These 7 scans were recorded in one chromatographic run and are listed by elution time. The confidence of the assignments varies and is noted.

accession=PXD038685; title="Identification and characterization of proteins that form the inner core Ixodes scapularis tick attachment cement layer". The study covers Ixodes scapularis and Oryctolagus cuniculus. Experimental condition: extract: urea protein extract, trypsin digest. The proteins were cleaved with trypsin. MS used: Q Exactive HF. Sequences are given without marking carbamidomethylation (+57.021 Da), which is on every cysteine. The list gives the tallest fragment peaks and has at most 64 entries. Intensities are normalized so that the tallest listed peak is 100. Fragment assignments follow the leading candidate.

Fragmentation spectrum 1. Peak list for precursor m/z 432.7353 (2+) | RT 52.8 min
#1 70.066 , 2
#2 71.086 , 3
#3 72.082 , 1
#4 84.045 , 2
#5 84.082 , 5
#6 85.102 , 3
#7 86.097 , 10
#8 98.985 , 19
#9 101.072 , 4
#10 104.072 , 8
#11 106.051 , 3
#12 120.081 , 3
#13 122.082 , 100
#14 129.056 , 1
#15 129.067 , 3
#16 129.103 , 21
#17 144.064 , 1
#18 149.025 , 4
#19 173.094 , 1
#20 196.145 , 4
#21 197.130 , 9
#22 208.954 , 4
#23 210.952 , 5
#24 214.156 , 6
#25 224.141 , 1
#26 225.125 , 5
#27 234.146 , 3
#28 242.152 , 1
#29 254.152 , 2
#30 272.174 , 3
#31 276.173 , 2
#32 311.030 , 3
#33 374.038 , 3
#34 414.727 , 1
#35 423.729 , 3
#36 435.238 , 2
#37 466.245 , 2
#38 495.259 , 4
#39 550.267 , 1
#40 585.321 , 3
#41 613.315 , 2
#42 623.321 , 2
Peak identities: 84.045 (Q-17 immonium), 84.082 (K-17 immonium), 86.097 (L/I immonium), 101.072 (a1), 106.051 (y1), 120.081 (F immonium), 214.156 (a2), 224.141 (b2-18), 225.125 (b2-17), 234.146 (y2), 242.152 (b2), 423.729 (prec-18^2), 466.245 (b6-18), 495.259 (y5), 613.315 (b7-18), 623.321 (y7)
Best hit: QLGAGGFKS
ID confidence: leaning, 75%
Precursor neutral mass: 863.456 Da

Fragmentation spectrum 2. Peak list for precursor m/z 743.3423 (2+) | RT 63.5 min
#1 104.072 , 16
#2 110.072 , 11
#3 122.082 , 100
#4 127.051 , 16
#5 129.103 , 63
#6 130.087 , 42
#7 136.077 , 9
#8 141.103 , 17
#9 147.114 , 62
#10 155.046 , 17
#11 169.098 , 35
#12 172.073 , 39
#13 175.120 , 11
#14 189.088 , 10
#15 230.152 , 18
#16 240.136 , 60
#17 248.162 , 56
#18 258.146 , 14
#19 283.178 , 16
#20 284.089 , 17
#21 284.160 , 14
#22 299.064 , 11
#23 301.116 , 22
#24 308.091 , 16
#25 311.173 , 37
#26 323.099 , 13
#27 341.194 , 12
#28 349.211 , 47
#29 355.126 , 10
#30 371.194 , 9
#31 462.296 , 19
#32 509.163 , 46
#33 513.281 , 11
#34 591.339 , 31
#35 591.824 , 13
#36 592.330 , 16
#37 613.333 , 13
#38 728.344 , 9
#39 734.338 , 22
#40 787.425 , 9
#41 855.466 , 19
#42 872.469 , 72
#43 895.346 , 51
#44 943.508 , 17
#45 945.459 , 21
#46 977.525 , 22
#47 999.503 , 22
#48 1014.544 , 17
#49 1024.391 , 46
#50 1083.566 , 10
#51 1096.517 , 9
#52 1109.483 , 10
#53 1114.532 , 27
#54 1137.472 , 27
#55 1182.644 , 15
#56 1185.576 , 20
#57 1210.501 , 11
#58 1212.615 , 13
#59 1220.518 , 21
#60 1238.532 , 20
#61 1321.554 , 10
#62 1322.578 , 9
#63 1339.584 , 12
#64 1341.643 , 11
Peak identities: 129.103 (y1-18), 130.087 (y1-17), 147.114 (y1), 155.046 (b2-17), 172.073 (b2), 230.152 (y2-18), 248.162 (y2), 284.089 (b3-17), 301.116 (b3), 349.211 (y3), 355.126 (b4-17), 462.296 (y4), 591.339 (y5), 728.344 (y6), 734.338 (prec-18^2), 895.346 (b9), 999.503 (y9), 1024.391 (b10), 1096.517 (y10-18), 1109.483 (a11), 1114.532 (y10), 1137.472 (b11), 1185.576 (y11), 1220.518 (b12-18), 1238.532 (b12), 1321.554 (b13-18)
Best hit: GNEADGTIDEITTK plus a sodium ion in place of a proton (+21.982 Da), site not determined
ID confidence: fairly confident, 90%
Precursor neutral mass: 1484.670 Da

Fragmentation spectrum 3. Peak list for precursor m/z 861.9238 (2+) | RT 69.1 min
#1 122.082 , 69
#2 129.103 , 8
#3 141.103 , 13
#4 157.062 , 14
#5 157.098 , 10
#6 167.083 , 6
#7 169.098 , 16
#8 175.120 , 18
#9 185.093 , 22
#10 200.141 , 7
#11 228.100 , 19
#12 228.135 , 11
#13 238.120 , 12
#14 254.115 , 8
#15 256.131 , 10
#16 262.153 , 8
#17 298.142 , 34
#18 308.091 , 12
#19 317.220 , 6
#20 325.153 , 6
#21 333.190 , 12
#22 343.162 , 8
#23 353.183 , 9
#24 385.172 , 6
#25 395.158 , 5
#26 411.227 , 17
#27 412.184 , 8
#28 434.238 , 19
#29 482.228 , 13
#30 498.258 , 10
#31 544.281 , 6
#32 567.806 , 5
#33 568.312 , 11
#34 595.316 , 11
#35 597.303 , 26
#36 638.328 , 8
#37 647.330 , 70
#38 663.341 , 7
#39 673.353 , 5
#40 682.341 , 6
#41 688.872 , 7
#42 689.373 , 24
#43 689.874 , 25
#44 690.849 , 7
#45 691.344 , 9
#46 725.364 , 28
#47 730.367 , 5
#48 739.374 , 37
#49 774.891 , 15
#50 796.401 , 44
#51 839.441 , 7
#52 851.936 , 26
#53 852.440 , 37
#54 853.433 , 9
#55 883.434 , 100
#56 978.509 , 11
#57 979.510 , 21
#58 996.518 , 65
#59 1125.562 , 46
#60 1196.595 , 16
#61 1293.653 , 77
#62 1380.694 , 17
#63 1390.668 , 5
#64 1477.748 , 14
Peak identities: 141.103 (internal AP-28), 157.062 (b2-18), 157.098 (internal PS-28), 167.083 (internal PS-18), 169.098 (internal AP), 175.120 (y1), 185.093 (internal PS), 228.100 (b3-18), 238.120 (internal SAP-18), 256.131 (internal SAP), 262.153 (y2), 298.142 (internal PAE), 325.153 (b4-18), 333.190 (y3), 343.162 (b4), 353.183 (internal APSP), 385.172 (internal SPAE), 411.227 (internal PAEL), 412.184 (b5-18), 434.238 (y4), 482.228 (internal PSPAE), 498.258 (internal PAELS), 595.316 (internal PSPAEL), 597.303 (y5), 638.328 (y12-18^2), 647.330 (y12^2), 690.849 (y13^2), 725.364 (y6), 730.367 (y14-18^2), 739.374 (y14^2), 774.891 (y15^2), 796.401 (y7), 883.434 (y8), 978.509 (y9-18), 996.518 (y9), 1125.562 (y10), 1196.595 (y11), 1293.653 (y12), 1380.694 (y13), 1390.668 (b14), 1477.748 (y14)
Best hit: SSAPSPAELSAQYTASR
ID confidence: confident, 99%
Precursor mass error: +6.4 ppm
Cleavages seen: 15 of 16
Precursor neutral mass: 1721.833 Da

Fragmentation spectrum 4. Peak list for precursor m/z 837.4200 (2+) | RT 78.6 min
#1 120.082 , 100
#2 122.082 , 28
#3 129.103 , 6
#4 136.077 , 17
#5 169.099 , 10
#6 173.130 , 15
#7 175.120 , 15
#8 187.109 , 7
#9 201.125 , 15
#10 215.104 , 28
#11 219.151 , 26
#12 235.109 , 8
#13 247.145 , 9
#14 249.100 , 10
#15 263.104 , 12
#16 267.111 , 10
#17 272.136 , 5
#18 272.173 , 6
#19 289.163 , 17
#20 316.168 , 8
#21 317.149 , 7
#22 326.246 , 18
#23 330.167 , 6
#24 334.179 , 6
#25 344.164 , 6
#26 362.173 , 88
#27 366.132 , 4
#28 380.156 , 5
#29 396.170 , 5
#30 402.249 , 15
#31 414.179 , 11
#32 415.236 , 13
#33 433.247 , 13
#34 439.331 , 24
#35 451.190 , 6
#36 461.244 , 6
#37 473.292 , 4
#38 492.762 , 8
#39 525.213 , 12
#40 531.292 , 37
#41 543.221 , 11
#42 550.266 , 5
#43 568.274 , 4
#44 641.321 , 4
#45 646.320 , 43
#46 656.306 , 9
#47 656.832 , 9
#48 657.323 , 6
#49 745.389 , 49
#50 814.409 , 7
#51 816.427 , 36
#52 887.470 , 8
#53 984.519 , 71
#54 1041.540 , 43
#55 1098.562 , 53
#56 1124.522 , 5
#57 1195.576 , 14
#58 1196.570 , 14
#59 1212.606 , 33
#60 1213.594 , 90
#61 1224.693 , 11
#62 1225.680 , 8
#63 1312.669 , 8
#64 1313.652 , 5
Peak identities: 120.082 (F immonium), 169.099 (internal PA), 175.120 (y1), 187.109 (a2), 215.104 (b2), 219.151 (internal FV-28), 235.109 (internal DF-28), 247.145 (internal FV), 263.104 (internal DF), 272.136 (y2-17), 289.163 (y2), 334.179 (a3), 344.164 (b3-18), 362.173 (b3), 402.249 (y3), 433.247 (a4), 461.244 (b4), 492.762 (y9^2), 531.292 (y4), 646.320 (y5), 656.832 (y13^2), 745.389 (y6), 816.427 (y7), 887.470 (y8), 984.519 (y9), 1041.540 (y10), 1098.562 (y11), 1195.576 (y12-18), 1196.570 (y12-17), 1213.594 (y12), 1312.669 (y13)
Best hit: VDFVN[Deamidated]GGPAAVDEINR
ID confidence: fairly confident, 90%
Precursor mass error: +11.8 ppm
Cleavages seen: 14 of 15
Precursor neutral mass: 1672.825 Da

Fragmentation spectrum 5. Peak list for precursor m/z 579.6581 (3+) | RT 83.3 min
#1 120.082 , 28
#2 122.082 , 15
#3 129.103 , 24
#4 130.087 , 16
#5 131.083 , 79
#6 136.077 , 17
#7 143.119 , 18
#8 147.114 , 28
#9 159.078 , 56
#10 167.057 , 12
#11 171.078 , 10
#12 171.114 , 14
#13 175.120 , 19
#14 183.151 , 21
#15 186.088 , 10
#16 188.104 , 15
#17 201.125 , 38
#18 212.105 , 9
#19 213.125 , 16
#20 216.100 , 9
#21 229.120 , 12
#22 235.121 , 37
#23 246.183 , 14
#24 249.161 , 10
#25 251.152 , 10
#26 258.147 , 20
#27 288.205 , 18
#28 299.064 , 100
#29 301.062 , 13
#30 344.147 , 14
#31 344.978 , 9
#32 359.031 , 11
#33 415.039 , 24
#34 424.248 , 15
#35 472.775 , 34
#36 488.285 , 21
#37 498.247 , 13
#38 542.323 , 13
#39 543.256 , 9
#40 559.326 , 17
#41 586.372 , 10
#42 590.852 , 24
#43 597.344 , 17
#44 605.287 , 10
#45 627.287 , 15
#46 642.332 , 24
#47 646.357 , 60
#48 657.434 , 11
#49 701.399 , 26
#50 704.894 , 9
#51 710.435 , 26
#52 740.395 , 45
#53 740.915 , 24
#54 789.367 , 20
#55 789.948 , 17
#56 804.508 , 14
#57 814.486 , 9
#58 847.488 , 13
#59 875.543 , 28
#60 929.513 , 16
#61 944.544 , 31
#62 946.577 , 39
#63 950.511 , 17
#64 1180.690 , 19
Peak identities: 120.082 (F immonium), 129.103 (y1-18), 130.087 (y1-17), 131.083 (a2), 147.114 (y1), 159.078 (b2), 246.183 (y2), 258.147 (b3), 542.323 (y10^2), 590.852 (y11^2), 657.434 (y6), 704.894 (y13^2), 789.948 (y15^2), 804.508 (y7), 875.543 (y8), 946.577 (y9), 1180.690 (y11)
Best hit: SAVANNPHAAFGLQLVK
ID confidence: confident, 99%
Precursor mass error: +8.9 ppm
Cleavages seen: 11 of 16
Precursor neutral mass: 1735.952 Da

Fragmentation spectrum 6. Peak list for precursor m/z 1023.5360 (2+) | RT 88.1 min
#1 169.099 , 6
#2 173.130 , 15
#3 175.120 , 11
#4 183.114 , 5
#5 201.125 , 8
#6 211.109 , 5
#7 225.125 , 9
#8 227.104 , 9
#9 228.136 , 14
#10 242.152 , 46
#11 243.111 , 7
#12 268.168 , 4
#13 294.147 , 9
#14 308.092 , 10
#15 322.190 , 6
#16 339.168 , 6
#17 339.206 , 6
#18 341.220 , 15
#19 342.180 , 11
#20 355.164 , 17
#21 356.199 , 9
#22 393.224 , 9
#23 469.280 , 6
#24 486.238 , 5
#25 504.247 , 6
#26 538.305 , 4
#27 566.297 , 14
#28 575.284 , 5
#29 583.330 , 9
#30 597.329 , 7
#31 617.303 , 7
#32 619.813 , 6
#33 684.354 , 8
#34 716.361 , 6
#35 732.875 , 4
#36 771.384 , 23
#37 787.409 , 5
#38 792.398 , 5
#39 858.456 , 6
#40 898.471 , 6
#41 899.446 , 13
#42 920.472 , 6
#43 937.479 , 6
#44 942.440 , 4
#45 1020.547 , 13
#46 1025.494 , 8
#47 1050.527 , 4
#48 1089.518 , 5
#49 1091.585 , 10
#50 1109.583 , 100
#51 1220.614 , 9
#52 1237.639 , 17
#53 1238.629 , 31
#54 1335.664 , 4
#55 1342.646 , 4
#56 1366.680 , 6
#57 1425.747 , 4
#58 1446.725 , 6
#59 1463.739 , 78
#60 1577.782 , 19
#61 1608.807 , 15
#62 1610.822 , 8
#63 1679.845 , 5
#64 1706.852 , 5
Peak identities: 175.120 (y1), 225.125 (b2-17), 227.104 (internal PE), 228.136 (internal QV), 242.152 (b2), 243.111 (internal QN), 322.190 (y2), 339.206 (internal QPL), 341.220 (b3), 342.180 (internal VQN), 355.164 (internal PEQ), 393.224 (y3), 469.280 (b4), 566.297 (b5-17), 583.330 (b5), 684.354 (y6), 771.384 (y7), 792.398 (b7-17), 899.446 (y8), 937.479 (b8), 1109.583 (y10), 1220.614 (y11-17), 1237.639 (y11), 1366.680 (y12), 1446.725 (y13-17), 1463.739 (y13), 1577.782 (y14), 1706.852 (b16-18)
Best hit: LQVQNPEQPLQSSGFAFR
ID confidence: leaning, 75%
Precursor neutral mass: 2045.057 Da

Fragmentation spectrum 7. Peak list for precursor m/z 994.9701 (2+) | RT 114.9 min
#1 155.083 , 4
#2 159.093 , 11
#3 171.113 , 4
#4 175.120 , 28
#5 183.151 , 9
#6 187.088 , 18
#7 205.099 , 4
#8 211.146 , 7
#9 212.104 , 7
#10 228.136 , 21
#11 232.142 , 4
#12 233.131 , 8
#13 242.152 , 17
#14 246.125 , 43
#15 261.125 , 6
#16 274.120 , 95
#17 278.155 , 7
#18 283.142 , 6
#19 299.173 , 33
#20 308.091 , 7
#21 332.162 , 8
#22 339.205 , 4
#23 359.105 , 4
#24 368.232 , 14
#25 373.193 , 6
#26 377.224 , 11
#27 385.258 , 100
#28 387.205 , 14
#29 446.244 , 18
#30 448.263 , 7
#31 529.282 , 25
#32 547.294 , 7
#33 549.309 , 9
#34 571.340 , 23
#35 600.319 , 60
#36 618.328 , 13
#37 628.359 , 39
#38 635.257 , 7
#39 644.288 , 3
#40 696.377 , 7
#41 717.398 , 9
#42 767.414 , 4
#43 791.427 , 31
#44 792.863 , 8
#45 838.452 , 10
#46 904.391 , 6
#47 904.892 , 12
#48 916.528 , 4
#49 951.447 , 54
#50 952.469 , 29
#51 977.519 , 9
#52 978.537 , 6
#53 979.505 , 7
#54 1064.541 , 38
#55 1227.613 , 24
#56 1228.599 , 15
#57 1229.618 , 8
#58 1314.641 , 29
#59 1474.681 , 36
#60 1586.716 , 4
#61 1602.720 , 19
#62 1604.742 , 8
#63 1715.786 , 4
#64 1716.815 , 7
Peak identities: 159.093 (W immonium), 175.120 (y1), 183.151 (internal PI-28), 211.146 (internal PI), 242.152 (internal IQ), 246.125 (a2), 274.120 (b2), 368.232 (y3-17), 385.258 (y3), 387.205 (b3), 571.340 (y4), 628.359 (y5), 791.427 (y6), 792.863 (y12-18^2), 951.447 (y7), 1064.541 (y8), 1227.613 (y9), 1314.641 (y10), 1474.681 (y11), 1602.720 (y12)
Best hit: SWIQCSYLCYGWPIR
ID confidence: leaning, 75%
Precursor neutral mass: 1987.926 Da